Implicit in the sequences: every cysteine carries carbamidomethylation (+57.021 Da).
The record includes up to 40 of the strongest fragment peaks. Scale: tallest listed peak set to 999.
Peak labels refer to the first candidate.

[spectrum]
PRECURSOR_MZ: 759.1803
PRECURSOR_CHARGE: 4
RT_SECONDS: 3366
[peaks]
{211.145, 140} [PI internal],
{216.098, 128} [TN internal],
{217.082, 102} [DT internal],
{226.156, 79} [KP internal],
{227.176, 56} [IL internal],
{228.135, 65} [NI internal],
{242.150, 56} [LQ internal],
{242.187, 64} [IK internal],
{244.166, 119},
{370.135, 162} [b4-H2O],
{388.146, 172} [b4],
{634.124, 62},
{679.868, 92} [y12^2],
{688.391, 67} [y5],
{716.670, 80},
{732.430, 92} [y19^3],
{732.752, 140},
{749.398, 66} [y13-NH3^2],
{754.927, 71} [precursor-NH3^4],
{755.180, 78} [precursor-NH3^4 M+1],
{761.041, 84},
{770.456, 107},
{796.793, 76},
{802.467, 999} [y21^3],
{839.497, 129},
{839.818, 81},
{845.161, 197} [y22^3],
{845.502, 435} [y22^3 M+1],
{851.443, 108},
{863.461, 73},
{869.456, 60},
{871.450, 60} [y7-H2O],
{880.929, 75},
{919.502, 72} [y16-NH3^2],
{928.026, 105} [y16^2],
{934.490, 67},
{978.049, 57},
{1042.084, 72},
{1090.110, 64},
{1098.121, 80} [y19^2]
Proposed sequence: GDTNIKPILQVINIRPITTGNSPPRYR (confidence 90%)
Mass error: +1.2 ppm | Intensity explained: 70% | Bond coverage: 7 of 26 | Observed mass: 3032.692 Da | Order taken from the database: G1-N4, P7-I8, L9-V11, I12-R15, P16-S22, P23-R27

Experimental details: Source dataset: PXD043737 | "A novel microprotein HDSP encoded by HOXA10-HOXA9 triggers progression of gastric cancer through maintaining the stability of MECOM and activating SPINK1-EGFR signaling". Derived from Homo sapiens. Digest: trypsin. Which instrument and fragmentation? Q Exactive HF and HCD.